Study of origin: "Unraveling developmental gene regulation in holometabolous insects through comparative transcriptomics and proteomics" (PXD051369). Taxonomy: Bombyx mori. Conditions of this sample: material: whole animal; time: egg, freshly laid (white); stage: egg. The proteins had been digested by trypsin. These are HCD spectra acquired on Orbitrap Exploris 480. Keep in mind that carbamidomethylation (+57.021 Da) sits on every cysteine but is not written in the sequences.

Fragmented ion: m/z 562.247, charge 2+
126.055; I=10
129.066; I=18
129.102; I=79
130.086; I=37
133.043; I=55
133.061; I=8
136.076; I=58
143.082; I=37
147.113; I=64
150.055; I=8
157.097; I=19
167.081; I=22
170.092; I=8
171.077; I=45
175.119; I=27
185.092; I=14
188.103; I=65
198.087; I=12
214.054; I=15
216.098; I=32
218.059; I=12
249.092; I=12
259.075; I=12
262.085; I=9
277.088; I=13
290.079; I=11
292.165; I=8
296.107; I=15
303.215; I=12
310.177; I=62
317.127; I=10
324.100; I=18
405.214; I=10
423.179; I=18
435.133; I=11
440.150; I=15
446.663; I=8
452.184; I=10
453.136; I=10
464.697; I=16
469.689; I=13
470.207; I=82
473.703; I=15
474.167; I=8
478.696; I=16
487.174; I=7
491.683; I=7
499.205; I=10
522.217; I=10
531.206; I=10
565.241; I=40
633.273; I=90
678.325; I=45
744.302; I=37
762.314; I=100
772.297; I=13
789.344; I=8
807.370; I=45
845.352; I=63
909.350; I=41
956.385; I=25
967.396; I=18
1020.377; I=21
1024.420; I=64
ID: VGCELCTER - very high
Modifications: only the fixed ones; Molecular formula: C43H74N14O17S2; Share of listed intensity explained: 24%; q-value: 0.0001; Order taken from the database: T7-E8
Peak annotations: a2 at 129.102, imm(C(cam)) at 133.043, b2 at 157.097, y1 at 175.119, b3 at 317.127, y3 at 405.214, y4 at 565.241, y5 at 678.325, y6 at 807.370, y7 at 967.396, y8 at 1024.420
Probably co-isolated: NTM[Oxidation]EYCYK/2 at m/z 562.72, with y1 at 147.113, b2 at 216.098, y2 at 310.177, y3 at 470.207, y4 at 633.273, y5 at 762.314, y6 at 909.350